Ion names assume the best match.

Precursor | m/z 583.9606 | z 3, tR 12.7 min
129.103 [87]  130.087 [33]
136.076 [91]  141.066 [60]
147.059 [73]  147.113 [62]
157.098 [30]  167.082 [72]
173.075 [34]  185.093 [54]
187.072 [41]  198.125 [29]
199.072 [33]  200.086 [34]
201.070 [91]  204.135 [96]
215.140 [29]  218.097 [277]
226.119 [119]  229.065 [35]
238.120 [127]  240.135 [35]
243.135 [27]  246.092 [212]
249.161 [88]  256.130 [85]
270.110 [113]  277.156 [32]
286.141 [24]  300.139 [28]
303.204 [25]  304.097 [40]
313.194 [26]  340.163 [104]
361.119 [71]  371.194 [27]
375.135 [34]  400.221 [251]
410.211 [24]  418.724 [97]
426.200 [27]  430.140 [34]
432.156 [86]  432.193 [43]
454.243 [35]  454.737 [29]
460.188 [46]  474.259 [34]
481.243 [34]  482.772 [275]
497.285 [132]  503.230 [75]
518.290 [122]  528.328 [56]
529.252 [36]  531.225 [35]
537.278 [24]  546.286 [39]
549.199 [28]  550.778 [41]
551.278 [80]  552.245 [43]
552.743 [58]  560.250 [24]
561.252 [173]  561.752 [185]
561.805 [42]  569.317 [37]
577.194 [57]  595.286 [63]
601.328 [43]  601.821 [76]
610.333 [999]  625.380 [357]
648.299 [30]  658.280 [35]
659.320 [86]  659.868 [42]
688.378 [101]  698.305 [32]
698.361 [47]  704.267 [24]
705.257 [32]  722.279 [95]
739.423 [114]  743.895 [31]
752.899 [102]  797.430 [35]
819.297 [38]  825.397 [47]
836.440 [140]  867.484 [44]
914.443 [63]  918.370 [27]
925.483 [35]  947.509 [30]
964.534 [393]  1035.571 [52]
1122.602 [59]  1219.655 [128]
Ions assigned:
y1+: 147.113
y4+: 528.328
y5+: 625.380
y5++: 313.194
y6+: 739.423
y7+: 867.484
y8+: 964.534
y8++: 482.772
y9+: 1035.571
y9++: 518.290
y10+: 1122.602
y10++: 561.805
y11+: 1219.655
y11++: 610.333
y12++: 659.868
y13++: 688.378
y14++: 752.899
b2+: 246.092
b3+: 375.135
b4+: 432.156
b5+: 531.225
y1-H2O+: 129.103
y1-NH3+: 130.087
y8-NH3+: 947.509
y8-NH3++: 474.259
y11-H2O++: 601.328
y11-NH3++: 601.821
y14-H2O++: 743.895
a2+: 218.097
a5+: 503.230
GV internal: 157.098
PS-H2O internal: 167.082
PS internal: 185.093
EG internal: 187.072
PQ-CO internal: 198.125
PQ internal: 226.119
PSA-H2O internal: 238.120
PSA internal: 256.130
EGV internal: 286.141
C(+71.04)E internal: 304.097
PQN internal: 340.163
C(+71.04)EG internal: 361.119
C(+71.04)EGV internal: 460.188
PSAPQ internal: 481.243
PSAPQN internal: 595.286
Rank 1: AC(+71.04)EGVPSAPQNPPQRK, probability 0.75; or something else, probability 0.25

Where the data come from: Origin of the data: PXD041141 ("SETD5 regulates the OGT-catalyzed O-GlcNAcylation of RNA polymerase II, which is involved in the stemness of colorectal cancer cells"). Organism of origin: Homo sapiens. The sample: strain: HEK293T; material: cells, anti-FLAG immunoprecipitate (SETD5 gel band); genotype: Flag-SETD5 and OGT overexpression; treatment: Thiamet-G (OGA inhibitor); extract: anti-FLAG immunoprecipitation, in-gel tryptic digest. Protein digestion was performed with trypsin. Mass spectrometer: Orbitrap Fusion Lumos. Fragmentation method: HCD.